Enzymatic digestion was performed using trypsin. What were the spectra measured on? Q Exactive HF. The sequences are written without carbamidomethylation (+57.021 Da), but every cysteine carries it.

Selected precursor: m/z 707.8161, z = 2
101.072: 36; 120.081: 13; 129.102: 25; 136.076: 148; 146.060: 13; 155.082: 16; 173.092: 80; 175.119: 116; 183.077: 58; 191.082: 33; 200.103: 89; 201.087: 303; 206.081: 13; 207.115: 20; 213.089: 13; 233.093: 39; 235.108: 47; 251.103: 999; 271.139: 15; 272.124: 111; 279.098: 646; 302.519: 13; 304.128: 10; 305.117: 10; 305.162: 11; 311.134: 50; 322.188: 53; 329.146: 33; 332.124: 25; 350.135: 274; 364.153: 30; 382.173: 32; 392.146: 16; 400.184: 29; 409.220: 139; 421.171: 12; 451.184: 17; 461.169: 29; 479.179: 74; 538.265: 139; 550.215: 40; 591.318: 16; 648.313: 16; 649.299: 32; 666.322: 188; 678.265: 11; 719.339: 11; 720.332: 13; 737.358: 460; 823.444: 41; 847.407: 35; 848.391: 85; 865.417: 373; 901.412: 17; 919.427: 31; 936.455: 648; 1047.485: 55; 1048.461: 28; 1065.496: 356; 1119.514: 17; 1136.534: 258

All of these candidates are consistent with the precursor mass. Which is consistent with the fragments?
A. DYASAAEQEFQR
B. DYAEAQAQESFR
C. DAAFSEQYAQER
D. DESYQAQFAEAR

The peptide is DYAEAQAQESFR (B). Ion matches (b and y): 5 for A, 14 for B, 2 for C and 1 for D.

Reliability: firm, 99%
Peak assignments:
175.12	y1
322.19	y2
409.22	y3
538.27	y4
666.32	y5
737.36	y6
865.42	y7
936.46	y8
1065.50	y9
1136.53	y10
279.10	b2
350.14	b3
479.18	b4
550.22	b5
305.16	y2-17
648.31	y5-18
649.30	y5-17
720.33	y6-17
847.41	y7-18
848.39	y7-17
919.43	y8-17
1047.49	y9-18
1048.46	y9-17
1119.51	y10-17
332.12	b3-18
461.17	b4-18
251.10	a2
451.18	a4
173.09	internal-AE-28
183.08	internal-AE-18
200.10	internal-AQ
201.09	internal-AE
207.12	internal-YA-28
235.11	internal-YA
271.14	internal-AQA
272.12	internal-AEA
311.13	internal-EAQ-18
329.15	internal-EAQ
364.15	internal-YAE
400.18	internal-AEAQ
101.07	Imm-Q
120.08	Imm-F
136.08	Imm-Y